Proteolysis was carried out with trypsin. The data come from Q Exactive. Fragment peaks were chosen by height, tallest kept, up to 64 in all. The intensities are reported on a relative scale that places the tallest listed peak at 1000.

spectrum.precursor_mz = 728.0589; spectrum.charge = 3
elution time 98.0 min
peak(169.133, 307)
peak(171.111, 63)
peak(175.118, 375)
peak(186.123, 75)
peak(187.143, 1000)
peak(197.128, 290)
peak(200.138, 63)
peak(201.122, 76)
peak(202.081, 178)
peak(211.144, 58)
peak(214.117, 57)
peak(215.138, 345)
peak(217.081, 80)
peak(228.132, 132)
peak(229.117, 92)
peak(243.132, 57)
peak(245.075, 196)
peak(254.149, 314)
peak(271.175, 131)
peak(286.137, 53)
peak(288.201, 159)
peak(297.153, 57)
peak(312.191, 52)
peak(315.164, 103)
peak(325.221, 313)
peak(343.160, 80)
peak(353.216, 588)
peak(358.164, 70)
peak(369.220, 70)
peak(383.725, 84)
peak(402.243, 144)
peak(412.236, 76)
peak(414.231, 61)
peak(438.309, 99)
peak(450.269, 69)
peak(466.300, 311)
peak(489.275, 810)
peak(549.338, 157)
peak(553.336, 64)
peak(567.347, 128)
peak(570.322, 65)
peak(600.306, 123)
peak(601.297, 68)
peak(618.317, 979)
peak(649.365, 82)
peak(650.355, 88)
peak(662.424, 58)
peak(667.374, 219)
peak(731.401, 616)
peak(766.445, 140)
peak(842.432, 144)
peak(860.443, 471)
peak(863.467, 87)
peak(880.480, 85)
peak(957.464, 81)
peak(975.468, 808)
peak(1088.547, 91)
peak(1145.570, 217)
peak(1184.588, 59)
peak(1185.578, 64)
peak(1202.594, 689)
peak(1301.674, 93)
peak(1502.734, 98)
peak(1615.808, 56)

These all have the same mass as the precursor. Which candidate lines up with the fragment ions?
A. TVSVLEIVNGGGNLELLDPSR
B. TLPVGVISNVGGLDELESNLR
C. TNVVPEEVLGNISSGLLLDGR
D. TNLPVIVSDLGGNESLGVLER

Candidate B: TLPVGVISNVGGLDELESNLR.

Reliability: 0.99
What each peak is: 171.111 -> int(GL) | 175.118 -> y1 | 186.123 -> int(NV-CO) | 187.143 -> a2 | 197.128 -> b2-H2O | 200.138 -> int(NL-CO) | 201.122 -> int(IS) | 202.081 -> int(SN) | 211.144 -> int(LP) | 214.117 -> int(NV) | 215.138 -> b2 | 217.081 -> int(ES) | 228.132 -> int(NL) | 229.117 -> int(LD) | 243.132 -> int(EL) | 245.075 -> int(DE) | 254.149 -> int(PVG) | 271.175 -> y2-NH3 | 286.137 -> int(GLD) | 288.201 -> y2 | 297.153 -> int(ISN-H2O) | 312.191 -> b3 | 315.164 -> int(ISN) | 343.160 -> int(GGLD) | 353.216 -> int(PVGV) | 402.243 -> y3 | 414.231 -> int(VISN) | 450.269 -> b5-H2O | 466.300 -> int(PVGVI) | 489.275 -> y4 | 549.338 -> b6-H2O | 567.347 -> b6 | 600.306 -> y5-H2O | 601.297 -> y5-NH3 | 618.317 -> y5 | 662.424 -> b7-H2O | 731.401 -> y6 | 842.432 -> y7-H2O | 860.443 -> y7 | 957.464 -> y8-H2O | 975.468 -> y8 | 1088.547 -> y9 | 1145.570 -> y10 | 1184.588 -> y11-H2O | 1185.578 -> y11-NH3 | 1202.594 -> y11 | 1301.674 -> y12 | 1502.734 -> y14 | 1615.808 -> y15